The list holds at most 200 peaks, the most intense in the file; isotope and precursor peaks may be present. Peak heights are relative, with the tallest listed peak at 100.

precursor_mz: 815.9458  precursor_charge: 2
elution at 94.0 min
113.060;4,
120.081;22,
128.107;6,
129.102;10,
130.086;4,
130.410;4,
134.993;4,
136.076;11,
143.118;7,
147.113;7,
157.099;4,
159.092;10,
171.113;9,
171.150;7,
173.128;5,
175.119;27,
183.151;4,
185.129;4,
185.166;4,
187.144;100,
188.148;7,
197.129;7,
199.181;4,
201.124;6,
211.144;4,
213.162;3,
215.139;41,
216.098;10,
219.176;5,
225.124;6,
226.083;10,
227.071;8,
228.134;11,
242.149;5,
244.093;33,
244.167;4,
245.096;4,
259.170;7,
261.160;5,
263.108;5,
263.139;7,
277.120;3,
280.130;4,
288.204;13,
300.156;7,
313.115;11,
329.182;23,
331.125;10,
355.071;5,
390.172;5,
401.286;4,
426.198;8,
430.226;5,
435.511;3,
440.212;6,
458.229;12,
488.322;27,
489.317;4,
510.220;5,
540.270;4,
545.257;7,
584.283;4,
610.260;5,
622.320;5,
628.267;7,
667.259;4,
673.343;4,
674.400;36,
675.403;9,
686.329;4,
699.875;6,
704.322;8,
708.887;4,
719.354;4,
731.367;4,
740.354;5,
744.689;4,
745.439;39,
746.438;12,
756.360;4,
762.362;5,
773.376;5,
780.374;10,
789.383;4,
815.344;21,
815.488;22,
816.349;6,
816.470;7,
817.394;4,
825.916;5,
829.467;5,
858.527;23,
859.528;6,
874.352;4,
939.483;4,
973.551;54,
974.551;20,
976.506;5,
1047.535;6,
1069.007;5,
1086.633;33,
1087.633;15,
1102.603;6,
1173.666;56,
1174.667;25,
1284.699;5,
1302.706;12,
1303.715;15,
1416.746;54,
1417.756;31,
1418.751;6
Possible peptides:
1. TINESLDLAWSLLR (99%)
Chemical formula: C73H119N19O23
Error: +2.7 ppm
Share of listed intensity explained: 69%
Bonds covered: 12 of 13
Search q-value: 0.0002
From protein: Vacuolar proton pump subunit B (WBGene00112207, A0A2A6B8C5)
Protein's organism: Pristionchus pacificus
Neutral mass: 1629.877 Da
Fragment matches: immonium W = 159.092; SL-CO internal = 173.128; y1 = 175.119; LA internal = 185.129; a2 = 187.144; a2 13C = 188.148; b2-H2O = 197.129; SL internal = 201.124; b2 = 215.139; NE-CO internal = 216.098; NE-H2O internal = 226.083; IN internal = 228.134; NE internal = 244.093; NE internal 13C = 245.096; y2 = 288.204; DLA internal = 300.156; NES-H2O internal = 313.115; b3 = 329.182; NES internal = 331.125; y3 = 401.286; b4-H2O = 440.212; b4 = 458.229; y4 = 488.322; b5 = 545.257; y5 = 674.400; y5 13C = 675.403; y12-H2O^2 = 699.875; y12^2 = 708.887; y6 = 745.439; y6 13C = 746.438; b7 = 773.376; y7 = 858.527; y7 13C = 859.528; b9-H2O = 939.483; y8 = 973.551; y8 13C = 974.551; y9 = 1086.633; y9 13C = 1087.633; y10 = 1173.666; y10 13C = 1174.667; y11-H2O = 1284.699; y11 = 1302.706; y11 13C = 1303.715; y12 = 1416.746; y12 13C = 1417.756; y12 13C2 = 1418.751

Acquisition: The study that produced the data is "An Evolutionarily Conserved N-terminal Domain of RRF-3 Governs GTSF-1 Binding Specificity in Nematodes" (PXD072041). Species in the dataset: Caenorhabditis briggsae and Pristionchus pacificus. Protease used: trypsin. Which instrument and fragmentation? Q Exactive Plus and HCD.